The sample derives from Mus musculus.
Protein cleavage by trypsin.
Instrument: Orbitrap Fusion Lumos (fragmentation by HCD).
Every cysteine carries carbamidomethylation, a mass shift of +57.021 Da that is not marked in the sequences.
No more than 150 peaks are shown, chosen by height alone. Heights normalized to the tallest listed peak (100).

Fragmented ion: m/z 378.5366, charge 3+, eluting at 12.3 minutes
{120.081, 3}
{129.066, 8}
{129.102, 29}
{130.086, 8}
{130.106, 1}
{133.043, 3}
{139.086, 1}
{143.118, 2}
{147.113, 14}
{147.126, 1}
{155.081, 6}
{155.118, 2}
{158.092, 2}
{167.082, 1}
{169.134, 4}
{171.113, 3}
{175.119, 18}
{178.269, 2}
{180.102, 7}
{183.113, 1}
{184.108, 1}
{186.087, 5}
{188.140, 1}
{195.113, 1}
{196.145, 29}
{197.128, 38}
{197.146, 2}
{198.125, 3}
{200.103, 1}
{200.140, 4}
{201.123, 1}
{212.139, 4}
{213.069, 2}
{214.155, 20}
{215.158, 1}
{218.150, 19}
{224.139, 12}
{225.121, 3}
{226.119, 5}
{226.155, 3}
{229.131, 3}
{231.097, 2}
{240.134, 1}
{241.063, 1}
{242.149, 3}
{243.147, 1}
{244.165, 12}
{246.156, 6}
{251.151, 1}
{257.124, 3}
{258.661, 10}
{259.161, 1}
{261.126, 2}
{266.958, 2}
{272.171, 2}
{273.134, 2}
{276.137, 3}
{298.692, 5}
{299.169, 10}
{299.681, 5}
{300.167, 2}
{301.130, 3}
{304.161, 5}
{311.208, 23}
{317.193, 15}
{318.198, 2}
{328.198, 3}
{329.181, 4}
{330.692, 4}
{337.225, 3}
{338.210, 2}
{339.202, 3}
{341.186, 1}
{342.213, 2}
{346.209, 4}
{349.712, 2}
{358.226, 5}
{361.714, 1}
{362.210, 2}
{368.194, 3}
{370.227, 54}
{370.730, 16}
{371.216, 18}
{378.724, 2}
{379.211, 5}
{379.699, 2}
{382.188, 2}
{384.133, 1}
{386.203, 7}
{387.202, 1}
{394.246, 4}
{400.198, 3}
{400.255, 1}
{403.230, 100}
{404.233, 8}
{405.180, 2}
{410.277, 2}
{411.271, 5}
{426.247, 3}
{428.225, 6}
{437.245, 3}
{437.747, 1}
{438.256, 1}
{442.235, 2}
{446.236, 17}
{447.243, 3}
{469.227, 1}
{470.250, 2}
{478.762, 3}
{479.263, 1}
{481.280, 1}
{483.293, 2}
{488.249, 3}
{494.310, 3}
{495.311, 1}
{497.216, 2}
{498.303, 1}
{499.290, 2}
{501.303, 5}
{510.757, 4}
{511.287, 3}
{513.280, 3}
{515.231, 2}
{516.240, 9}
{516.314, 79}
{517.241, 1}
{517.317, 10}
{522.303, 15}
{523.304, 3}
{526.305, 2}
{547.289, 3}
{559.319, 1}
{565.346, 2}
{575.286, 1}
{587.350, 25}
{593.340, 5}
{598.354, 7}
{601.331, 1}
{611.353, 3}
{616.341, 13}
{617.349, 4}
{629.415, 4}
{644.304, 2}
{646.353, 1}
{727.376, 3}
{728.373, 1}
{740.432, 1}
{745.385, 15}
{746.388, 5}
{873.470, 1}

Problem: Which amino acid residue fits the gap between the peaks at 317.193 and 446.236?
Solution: The spacing of 129.043 matches glutamate (E), whose residue mass is 129.043.

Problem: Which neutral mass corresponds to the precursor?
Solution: Take the m/z, subtract 1.00728, multiply what remains by 3, and you get 1132.588 Da.

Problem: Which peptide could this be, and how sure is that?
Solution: LM[Oxidation]KEGLEAAR
Confidence: very strong

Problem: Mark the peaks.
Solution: y1-NH3 at 158.092, y1 at 175.119, b3(2+) at 195.113, b2-CH4SO at 197.128, y2-NH3 at 229.131, y2 at 246.156, b2 at 261.126, y3-NH3 at 300.167, y3 at 317.193, y3 isotope at 318.198, y4-H2O at 428.225, y8(2+) at 437.245, y8(2+) isotope at 437.747, y4 at 446.236, y4 isotope at 447.243, y9-CH4SO(2+) at 478.762, y9-CH4SO(2+) isotope at 479.263, y9(2+) at 510.757, b5-CH4SO at 511.287, a5 at 547.289, y5 at 559.319, b5 at 575.286, y6 at 616.341, y6 isotope at 617.349, y7-H2O at 727.376, y7-H2O isotope at 728.373, y7 at 745.385, y7 isotope at 746.388
Probable second peptide in the scan: QILGQAK, 2+, precursor 379.23. Ions: y1 at 147.113, y2 at 218.150, b2 at 242.149, y3 at 346.209, y4 at 403.230, y5 at 516.314, b6 at 611.353